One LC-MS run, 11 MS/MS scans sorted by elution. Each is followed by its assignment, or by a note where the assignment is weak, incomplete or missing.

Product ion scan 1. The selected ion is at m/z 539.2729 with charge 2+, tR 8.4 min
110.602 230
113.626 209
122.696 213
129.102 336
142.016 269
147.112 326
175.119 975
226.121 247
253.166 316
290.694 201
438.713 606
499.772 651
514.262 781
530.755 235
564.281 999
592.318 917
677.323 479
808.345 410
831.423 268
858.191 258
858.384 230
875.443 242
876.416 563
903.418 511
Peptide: IREDYPER (likely, 80%)
Measured neutral mass: 1076.531 Da
Labelled peaks: 175.119 -> y1, 253.166 -> b2-NH3, 514.262 -> b4, 530.755 -> precursor-NH3^2+, 564.281 -> y4, 677.323 -> b5, 808.345 -> y6, 903.418 -> b7

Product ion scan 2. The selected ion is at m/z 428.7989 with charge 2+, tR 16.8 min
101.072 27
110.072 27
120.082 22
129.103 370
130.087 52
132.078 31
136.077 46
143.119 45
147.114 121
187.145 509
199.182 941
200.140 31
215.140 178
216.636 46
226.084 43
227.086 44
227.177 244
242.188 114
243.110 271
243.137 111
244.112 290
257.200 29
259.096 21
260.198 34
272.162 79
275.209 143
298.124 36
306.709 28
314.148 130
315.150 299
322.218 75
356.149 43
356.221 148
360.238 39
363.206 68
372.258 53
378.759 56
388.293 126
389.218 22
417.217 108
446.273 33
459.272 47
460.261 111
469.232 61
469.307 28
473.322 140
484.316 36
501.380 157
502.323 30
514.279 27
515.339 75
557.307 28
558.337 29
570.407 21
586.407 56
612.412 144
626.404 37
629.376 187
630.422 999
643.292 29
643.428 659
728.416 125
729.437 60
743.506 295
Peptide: LIEILKK (probable, 95%)
PTMs: none | Mass error: +4.6 ppm | Backbone bonds with an ion: 6 of 6 | Measured neutral mass: 855.583 Da
Labelled peaks: 129.103 -> y1-H2O, 130.087 -> y1-NH3, 147.114 -> y1, 199.182 -> a2, 215.140 -> int. IE-CO, 227.177 -> b2, 242.188 -> int. LK, 243.137 -> int. IE, 257.200 -> y2-H2O, 275.209 -> y2, 306.709 -> y5-H2O^2+, 356.221 -> b3, 372.258 -> y6^2+, 388.293 -> y3, 469.307 -> b4, 484.316 -> int. EILK, 501.380 -> y4, 612.412 -> y5-H2O, 630.422 -> y5, 743.506 -> y6

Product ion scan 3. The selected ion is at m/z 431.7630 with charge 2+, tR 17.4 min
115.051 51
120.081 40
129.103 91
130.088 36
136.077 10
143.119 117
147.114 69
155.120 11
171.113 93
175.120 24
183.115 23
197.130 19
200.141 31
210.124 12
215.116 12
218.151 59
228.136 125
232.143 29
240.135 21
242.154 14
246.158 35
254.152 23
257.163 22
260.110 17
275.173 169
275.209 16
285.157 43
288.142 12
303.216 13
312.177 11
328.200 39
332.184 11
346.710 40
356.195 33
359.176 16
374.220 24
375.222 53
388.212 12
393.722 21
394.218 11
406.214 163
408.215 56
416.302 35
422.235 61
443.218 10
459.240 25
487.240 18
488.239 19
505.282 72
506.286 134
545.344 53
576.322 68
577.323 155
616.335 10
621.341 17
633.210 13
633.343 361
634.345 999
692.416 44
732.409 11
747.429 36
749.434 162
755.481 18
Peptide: LGFELRK (probable, 95%)
PTMs: none | Mass error: +4.9 ppm | Backbone bonds with an ion: 6 of 6 | Measured neutral mass: 861.511 Da
Labelled peaks: 120.081 -> imm F, 129.103 -> y1-H2O, 130.088 -> y1-NH3, 143.119 -> a2, 147.114 -> y1, 171.113 -> b2, 303.216 -> y2, 346.710 -> y5^2+, 375.222 -> y6^2+, 416.302 -> y3, 545.344 -> y4, 692.416 -> y5, 732.409 -> y6-NH3, 749.434 -> y6
Apparently also in the isolation window: GGLGAVMGAK/2 at m/z 430.74, with 115.051 -> b2, 218.151 -> y2, 228.136 -> b3, 275.173 -> y3, 285.157 -> b4, 356.195 -> b5, 406.214 -> y4, 505.282 -> y5, 576.322 -> y6, 633.343 -> y7

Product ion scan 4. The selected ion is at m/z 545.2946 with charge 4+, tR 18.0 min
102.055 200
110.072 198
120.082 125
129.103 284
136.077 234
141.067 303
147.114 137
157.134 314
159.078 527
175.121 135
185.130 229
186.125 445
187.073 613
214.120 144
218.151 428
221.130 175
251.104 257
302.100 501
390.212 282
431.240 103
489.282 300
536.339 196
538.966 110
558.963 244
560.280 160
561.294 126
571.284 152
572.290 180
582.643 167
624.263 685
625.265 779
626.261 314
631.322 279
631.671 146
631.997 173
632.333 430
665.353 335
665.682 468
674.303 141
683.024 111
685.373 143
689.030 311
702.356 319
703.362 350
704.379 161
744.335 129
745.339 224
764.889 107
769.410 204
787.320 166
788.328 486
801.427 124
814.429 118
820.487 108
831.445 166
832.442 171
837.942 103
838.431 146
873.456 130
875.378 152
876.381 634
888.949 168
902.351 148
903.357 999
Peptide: LATFAHNDAAHALKRVEDAK (probable, 85%)
PTMs: none | Mass error: +6.9 ppm | Backbone bonds with an ion: 9 of 19 | Measured neutral mass: 2177.149 Da
Labelled peaks: 102.055 -> imm E, 110.072 -> imm H, 120.082 -> imm F, 129.103 -> y1-H2O, 147.114 -> y1, 157.134 -> a2, 185.130 -> b2, 218.151 -> y2, 558.963 -> y15^3+, 561.294 -> y5, 582.643 -> y16^3+, 631.671 -> y17^3+, 665.353 -> y18^3+, 665.682 -> y18^3+ isotope, 689.030 -> y19^3+, 769.410 -> y14^2+, 837.942 -> y15^2+, 873.456 -> y16^2+
Apparently also in the isolation window: KSTPFAAQVAAENAAR/3 at m/z 544.63, with 175.121 -> y1, 431.240 -> y4, 560.280 -> y5, 631.322 -> y6, 702.356 -> y7, 801.427 -> y8, 831.445 -> b8

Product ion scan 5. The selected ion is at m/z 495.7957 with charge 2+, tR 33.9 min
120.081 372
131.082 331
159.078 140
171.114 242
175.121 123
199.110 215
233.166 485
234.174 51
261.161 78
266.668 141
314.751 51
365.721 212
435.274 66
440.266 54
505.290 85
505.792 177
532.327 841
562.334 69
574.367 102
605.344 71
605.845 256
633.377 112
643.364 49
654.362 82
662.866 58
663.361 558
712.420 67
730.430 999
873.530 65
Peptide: LFPTPFLR (probable, 90%)
PTMs: none | Mass error: +7.1 ppm | Backbone bonds with an ion: 5 of 7 | Measured neutral mass: 989.577 Da
Labelled peaks: 120.081 -> imm F, 171.114 -> int. PT-CO, 175.121 -> y1, 199.110 -> int. PT, 233.166 -> a2, 261.161 -> b2, 266.668 -> y4^2+, 365.721 -> y6^2+, 435.274 -> y3, 532.327 -> y4, 633.377 -> y5, 712.420 -> y6-H2O, 730.430 -> y6

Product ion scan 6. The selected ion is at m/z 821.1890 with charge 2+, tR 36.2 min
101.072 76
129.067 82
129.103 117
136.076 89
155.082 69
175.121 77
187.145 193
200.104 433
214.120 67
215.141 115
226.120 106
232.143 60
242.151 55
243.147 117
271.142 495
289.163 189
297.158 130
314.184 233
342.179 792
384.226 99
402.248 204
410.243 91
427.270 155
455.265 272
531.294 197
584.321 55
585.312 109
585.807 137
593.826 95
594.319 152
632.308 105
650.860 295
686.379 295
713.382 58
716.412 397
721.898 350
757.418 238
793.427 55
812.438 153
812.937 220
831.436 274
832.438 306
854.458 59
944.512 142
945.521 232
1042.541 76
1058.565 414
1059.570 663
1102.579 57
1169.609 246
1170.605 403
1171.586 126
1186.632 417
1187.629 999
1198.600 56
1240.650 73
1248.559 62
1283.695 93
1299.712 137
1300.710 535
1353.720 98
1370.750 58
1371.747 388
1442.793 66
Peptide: unassigned
Measured neutral mass: 1640.363 Da

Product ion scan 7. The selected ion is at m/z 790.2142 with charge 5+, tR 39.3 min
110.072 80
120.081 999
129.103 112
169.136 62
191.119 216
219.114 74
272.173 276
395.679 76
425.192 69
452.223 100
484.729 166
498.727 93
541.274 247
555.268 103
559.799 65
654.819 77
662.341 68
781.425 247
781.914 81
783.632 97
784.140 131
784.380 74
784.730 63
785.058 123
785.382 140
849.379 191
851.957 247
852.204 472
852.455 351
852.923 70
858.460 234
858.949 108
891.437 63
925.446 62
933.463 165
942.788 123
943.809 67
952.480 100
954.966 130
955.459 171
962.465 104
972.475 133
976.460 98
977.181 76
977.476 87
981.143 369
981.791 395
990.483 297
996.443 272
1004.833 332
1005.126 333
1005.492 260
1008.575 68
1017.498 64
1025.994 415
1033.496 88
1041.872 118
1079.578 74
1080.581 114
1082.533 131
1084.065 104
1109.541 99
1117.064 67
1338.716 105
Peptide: unidentified
Measured neutral mass: 3946.035 Da

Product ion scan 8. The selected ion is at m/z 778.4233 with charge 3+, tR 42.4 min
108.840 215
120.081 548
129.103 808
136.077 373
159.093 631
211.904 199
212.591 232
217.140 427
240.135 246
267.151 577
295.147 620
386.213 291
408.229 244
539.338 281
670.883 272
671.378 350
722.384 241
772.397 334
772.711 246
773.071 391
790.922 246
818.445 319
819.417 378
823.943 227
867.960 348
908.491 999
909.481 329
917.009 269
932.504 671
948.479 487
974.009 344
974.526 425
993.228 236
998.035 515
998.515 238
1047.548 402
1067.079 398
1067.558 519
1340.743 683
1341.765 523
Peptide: FFLAGAEEKPPLFEAFPGLPR (possible, 50%)
Measured neutral mass: 2332.248 Da
Labelled peaks: 120.081 -> imm F, 267.151 -> a2, 295.147 -> b2, 408.229 -> b3, 539.338 -> y5, 670.883 -> y12^2+, 772.397 -> precursor-H2O^3+, 790.922 -> y14-NH3^2+, 1340.743 -> y12

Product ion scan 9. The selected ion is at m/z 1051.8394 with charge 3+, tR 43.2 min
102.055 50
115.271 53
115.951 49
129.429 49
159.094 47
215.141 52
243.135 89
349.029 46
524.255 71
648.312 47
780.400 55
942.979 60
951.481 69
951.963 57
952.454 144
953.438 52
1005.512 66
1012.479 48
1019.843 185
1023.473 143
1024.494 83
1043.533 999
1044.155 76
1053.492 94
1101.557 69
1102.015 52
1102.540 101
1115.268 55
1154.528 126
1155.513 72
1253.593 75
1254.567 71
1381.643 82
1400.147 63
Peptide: ELLNSDARPYGGSGLGNAGAVMAEAVESFDR (possible, 60%)
Measured neutral mass: 3152.496 Da
Labelled peaks: 102.055 -> a1, 215.141 -> a2, 243.135 -> b2, 524.255 -> y4, 952.454 -> y8, 1023.473 -> y9, 1101.557 -> b23^2+, 1154.528 -> y10, 1253.593 -> y11, 1381.643 -> y13

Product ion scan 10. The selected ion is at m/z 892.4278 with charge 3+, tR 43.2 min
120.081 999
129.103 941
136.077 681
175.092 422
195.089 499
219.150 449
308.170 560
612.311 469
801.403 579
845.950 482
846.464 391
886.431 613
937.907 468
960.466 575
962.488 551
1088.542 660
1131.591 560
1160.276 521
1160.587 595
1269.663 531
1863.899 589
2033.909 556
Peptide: unknown
Measured neutral mass: 2674.262 Da

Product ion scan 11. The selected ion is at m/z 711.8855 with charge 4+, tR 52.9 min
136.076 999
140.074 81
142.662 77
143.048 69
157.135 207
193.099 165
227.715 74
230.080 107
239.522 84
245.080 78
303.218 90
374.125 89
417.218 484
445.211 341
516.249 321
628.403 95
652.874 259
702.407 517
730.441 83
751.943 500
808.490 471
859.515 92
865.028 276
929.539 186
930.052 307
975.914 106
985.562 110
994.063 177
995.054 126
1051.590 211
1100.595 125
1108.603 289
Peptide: no confident match
Measured neutral mass: 2843.513 Da

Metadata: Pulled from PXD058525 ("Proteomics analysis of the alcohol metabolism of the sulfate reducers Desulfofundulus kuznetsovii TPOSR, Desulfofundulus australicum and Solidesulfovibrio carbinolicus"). Sample conditions: material: cells; genotype: wild type; treatment: electron donor: ethanol; dose: 20 mM; medium: sulfate basal medium with cobalt and vitamin B12; time: mid-exponential phase. enzyme=trypsin. The mass spectrometer used was Orbitrap Exploris 480, with HCD as the fragmentation method.